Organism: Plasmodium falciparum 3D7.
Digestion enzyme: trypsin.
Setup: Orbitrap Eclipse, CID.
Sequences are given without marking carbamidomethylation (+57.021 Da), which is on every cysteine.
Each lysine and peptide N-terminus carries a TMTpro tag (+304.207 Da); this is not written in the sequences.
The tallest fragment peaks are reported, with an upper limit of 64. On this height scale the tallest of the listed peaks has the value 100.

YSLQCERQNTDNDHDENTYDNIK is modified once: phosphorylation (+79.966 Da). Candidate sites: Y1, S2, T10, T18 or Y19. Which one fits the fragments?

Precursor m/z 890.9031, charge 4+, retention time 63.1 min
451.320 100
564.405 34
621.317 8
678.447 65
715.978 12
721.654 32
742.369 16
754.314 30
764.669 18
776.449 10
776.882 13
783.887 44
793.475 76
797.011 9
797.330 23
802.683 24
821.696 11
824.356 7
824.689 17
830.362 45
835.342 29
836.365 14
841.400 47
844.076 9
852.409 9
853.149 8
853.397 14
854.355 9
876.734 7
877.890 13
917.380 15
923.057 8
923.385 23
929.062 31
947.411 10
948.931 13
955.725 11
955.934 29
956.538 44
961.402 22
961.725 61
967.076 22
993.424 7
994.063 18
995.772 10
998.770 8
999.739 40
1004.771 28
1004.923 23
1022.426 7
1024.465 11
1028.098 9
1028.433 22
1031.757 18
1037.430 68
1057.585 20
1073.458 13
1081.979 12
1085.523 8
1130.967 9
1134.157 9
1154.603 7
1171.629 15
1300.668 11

The evidence from b(7)^2 at 621.317, b(9)^2 at 742.369 and b(6) at 1085.523 fits T10 and not S2. It is T10, and not T18, that fits b(15)^3 at 754.314, b(17)^3 at 835.342 and b(13)^2 at 1004.923. Putting the modification on T10 matches b(7)^2 at 621.317, b(9)^2 at 742.369 and b(6) at 1085.523; putting it on Y1 does not. The peptide is YSLQCERQNT[Phospho]DNDHDENTYDNIK, with the modification on T10.

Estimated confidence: confident
Peak assignments: 451.320 -> y(1); 564.405 -> y(2); 621.317 -> b(7)^2; 678.447 -> y(3); 715.978 -> b(14)^3; 742.369 -> b(9)^2; 754.314 -> b(15)^3; 776.449 -> y(4)-NH3; 776.882 -> y(10)^2; 783.887 -> b(10)-H3PO4^2; 793.475 -> y(4); 797.330 -> b(16)^3; 824.356 -> b(10)-NH3^2; 835.342 -> b(17)^3; 841.400 -> b(11)-H3PO4^2; 923.385 -> b(19)^3; 947.411 -> b(12)^2; 948.931 -> y(13)^2; 955.934 -> b(13)-H3PO4^2; 956.538 -> y(5); 961.725 -> b(20)^3; 999.739 -> b(21)^3; 1004.923 -> b(13)^2; 1024.465 -> b(14)-H3PO4^2; 1037.430 -> b(22)^3; 1057.585 -> y(6); 1073.458 -> b(14)^2; 1081.979 -> b(15)-H3PO4^2; 1085.523 -> b(6); 1130.967 -> b(15)^2; 1154.603 -> y(7)-NH3; 1171.629 -> y(7); 1300.668 -> y(8)